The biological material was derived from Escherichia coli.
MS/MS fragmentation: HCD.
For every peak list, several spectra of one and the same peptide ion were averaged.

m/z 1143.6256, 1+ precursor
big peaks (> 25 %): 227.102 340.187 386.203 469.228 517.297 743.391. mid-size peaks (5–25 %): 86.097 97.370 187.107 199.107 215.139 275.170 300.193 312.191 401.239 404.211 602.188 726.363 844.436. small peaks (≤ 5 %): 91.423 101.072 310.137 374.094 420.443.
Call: SVITPEIEQK
Confidence: 99%
Elemental formula: C50H86N12O18
Intensity explained: 92%
From protein: 7alpha-hydroxysteroid dehydrogenase (hdhA, P0AET8)
Organism: Escherichia coli
Assignments: L/I immonium at 86.10; Q immonium at 101.07; b2 at 187.11; int(TP) at 199.11; int(IT) at 215.14; int(PE) at 227.10; y2 at 275.17; b3 at 300.19; int(ITP) at 312.19; int(PEI) at 340.19; y3-H2O at 386.20; b4 at 401.24; y3 at 404.21; int(PEIE) at 469.23; y4 at 517.30; y6-NH3 at 726.36; y6 at 743.39; y7 at 844.44